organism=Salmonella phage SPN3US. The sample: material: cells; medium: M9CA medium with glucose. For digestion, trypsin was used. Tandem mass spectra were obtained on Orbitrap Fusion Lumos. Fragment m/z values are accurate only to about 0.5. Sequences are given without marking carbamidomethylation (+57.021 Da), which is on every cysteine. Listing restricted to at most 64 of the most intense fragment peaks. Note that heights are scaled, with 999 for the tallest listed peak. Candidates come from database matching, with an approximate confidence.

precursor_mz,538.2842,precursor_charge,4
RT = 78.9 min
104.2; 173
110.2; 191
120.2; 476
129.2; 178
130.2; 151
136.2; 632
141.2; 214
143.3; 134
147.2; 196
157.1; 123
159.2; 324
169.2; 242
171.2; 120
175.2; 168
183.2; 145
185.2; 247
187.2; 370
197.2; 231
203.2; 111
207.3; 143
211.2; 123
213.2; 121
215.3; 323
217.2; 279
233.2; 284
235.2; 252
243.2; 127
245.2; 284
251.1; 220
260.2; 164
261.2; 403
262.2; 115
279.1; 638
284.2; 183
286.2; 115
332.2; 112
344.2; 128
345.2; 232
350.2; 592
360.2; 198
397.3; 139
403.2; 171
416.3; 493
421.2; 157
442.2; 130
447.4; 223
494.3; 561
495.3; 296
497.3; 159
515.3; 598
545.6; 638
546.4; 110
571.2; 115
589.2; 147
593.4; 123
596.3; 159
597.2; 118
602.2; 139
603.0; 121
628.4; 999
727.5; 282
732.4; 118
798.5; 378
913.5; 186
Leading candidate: GEASPFVMELPVYHVPHIK, confident, 99%
Monoisotopic mass: 2149.1030 Da
Mass error: +2.2 ppm
Explained intensity: 31%
Bond coverage: 11 of 18
Observed mass: 2149.108 Da
Stretches of unproven order: G1-E2, A3-S4, V7-E9, P11-H14
Matched peaks: M immonium = 104.2; H immonium = 110.2; F immonium = 120.2; Y immonium = 136.2; y1 = 147.2; a2 = 159.2; b2-18 = 169.2; b2 = 187.2; y2-17 = 243.2; y2 = 260.2; b4 = 345.2; y3 = 397.3; b5 = 442.2; y4 = 494.3; y9^2+ = 545.6; b6 = 589.2; y5 = 593.4; y10^2+ = 602.2